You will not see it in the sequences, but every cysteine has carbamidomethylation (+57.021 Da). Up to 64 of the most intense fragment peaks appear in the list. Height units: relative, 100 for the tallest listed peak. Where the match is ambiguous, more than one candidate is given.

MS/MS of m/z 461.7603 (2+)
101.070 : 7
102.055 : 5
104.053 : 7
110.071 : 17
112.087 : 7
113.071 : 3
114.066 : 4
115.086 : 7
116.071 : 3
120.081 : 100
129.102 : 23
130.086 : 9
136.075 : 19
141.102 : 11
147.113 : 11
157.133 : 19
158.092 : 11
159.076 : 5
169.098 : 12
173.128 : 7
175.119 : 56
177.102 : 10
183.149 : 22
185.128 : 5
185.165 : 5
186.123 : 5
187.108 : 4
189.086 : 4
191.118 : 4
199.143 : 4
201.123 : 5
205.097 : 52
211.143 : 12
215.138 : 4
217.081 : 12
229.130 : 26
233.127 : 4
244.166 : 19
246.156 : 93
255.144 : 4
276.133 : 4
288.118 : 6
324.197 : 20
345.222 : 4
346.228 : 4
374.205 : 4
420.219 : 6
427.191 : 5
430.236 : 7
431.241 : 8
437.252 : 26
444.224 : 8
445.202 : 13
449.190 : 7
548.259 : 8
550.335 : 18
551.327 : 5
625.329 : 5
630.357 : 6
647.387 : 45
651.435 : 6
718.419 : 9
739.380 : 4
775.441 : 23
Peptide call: FGAPIYVR (confidence 99%)
Modifications: none; Monoisotopic mass: 921.5072 Da; Precursor error: -1.3 ppm; Explained intensity: 53%; From protein: 4-hydroxy-3-methylbut-2-enyl diphosphate reductase (ispH, Q1LJD5); Residues: 47-54; Organism: Cupriavidus metallidurans; Order not shown by the fragments: Y6-V7
Matched peaks: 175.119: y1, 437.252: y3, 550.335: y4, 647.387: y5, 324.197: y5²⁺, 718.419: y6, 775.441: y7, 205.097: b2, 276.133: b3, 158.092: y1-NH3, 420.219: y3-NH3, 630.357: y5-NH3, 177.102: a2, 141.102: int(AP-CO), 169.098: int(AP), 183.149: int(PI-CO), 211.143: int(PI), 374.205: int(PIY), 112.087: imm. R-NH3, 120.081: imm. F, 136.075: imm. Y

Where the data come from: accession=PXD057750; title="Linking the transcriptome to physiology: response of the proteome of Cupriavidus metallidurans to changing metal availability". Taxon: Cupriavidus metallidurans CH34. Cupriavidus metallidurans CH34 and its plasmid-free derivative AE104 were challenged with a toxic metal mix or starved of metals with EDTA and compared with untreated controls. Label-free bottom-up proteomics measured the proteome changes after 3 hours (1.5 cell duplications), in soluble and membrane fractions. Sample details: medium: Tris-buffered mineral salt medium with sodium gluconate. The digestion used trypsin. Precursors were fragmented using HCD; instrument: Orbitrap Exploris 480.